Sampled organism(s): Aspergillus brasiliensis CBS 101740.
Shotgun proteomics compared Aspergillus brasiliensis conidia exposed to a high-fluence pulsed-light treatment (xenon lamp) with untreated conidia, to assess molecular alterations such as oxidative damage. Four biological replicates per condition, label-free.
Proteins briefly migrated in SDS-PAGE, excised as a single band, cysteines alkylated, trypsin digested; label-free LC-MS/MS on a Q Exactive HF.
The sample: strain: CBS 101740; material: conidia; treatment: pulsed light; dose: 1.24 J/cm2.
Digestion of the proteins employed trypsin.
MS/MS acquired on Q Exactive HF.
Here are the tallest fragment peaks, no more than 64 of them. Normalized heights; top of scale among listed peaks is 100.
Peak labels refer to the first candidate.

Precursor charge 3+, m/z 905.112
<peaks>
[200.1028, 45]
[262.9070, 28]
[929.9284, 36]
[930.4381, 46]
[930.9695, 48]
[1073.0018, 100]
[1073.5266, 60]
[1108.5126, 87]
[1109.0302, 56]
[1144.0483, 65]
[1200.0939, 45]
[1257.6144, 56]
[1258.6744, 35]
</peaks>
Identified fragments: y_15^2 = 930.4381; y_18^2 +GLD = 1073.0018; y_19^2 +A = 1108.5126; y_20^2 +A = 1144.0483; y_22^2 +VQ = 1257.6144; b_2 +AQ = 200.1028
First choice: AQVQAAGLDGEVVYLDRGEEYQFR
Probability: 60%